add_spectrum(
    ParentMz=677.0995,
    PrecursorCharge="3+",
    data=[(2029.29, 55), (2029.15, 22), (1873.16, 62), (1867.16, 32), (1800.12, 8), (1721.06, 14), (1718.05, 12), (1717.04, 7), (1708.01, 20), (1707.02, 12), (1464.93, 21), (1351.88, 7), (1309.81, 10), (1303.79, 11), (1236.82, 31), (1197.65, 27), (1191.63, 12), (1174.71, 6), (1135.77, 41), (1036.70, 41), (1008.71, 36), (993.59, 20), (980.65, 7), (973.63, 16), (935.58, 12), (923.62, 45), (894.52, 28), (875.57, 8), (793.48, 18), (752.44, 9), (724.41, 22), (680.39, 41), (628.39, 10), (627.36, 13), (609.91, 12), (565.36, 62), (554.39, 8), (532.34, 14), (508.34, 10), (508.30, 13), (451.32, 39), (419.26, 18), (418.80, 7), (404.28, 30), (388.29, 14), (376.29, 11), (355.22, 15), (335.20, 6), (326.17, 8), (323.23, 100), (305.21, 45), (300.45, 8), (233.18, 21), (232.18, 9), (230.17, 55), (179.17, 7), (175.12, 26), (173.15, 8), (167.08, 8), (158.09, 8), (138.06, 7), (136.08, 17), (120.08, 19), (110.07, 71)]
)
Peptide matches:
- [TMTpro]-VK[TMTpro]SIVTLDGGK[TMTpro] 0.99
Modified residues: a TMTpro tag on the N-terminus, a TMTpro tag on K2 and a TMTpro tag on K11; Elemental formula: C73[13C]21H164N16[15N]6O25; Error: +0.1 ppm; Share of listed intensity explained: 42%; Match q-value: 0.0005; Species: Homo sapiens; Neutral mass: 2028.277 Da; Residues the ladder does not order: none
Fragment assignments: 305.21 cleaved tag, 376.29 a1, 404.28 b1, 418.80 b2 2+, 451.32 y1, 508.34 y2, 565.36 y3, 609.91 b6-H2O 2+, 680.39 y4, 793.48 y5, 894.52 y6, 923.62 b3, 993.59 y7, 1008.71 a4, 1036.70 b4, 1135.77 b5, 1236.82 b6, 1464.93 b8, 2029.29 prec

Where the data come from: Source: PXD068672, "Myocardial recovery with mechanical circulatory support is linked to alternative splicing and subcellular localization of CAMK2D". Sample: Homo sapiens. Experimental condition: material: left ventricular myocardium. Digestion enzyme: trypsin. Analysis was carried out on Q Exactive HF-X. Fragment m/z values are singly charged equivalents where a charge could be assigned, and as recorded otherwise.